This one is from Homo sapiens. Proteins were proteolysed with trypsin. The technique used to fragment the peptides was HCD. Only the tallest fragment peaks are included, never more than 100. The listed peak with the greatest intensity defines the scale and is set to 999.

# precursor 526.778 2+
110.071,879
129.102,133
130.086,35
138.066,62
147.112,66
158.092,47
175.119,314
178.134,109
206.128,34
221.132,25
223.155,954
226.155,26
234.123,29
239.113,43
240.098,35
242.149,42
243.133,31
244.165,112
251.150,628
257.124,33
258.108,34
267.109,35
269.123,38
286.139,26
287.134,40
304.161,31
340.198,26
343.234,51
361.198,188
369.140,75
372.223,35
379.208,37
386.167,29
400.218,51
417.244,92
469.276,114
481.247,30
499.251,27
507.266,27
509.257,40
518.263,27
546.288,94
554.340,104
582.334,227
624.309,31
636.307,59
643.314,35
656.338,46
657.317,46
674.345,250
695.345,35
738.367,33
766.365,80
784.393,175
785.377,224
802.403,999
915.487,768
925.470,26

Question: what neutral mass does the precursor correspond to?
By the relation M = (m/z − 1.00728) × 2, M is 1051.541 Da.

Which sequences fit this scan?
HLQQELER
Confidence in the match: 0.99

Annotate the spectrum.
mz,ion
110.071,imm H
158.092,y1-17
175.119,y1
223.155,a2
240.098,int(QE-18)
242.149,int(LQ)
243.133,int(EL)
251.150,b2
257.124,int(QQ)
258.108,int(QE)
287.134,y2-17
304.161,y2
361.198,b3-18
379.208,b3
386.167,int(QQE)
400.218,y3-17
417.244,y3
499.251,int(LQQE)
507.266,b4
518.263,parent-17^2+
546.288,y4
636.307,b5
656.338,y5-18
657.317,y5-17
674.345,y5
784.393,y6-18
785.377,y6-17
802.403,y6
915.487,y7

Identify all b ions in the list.
b2, b3, b4 and b5.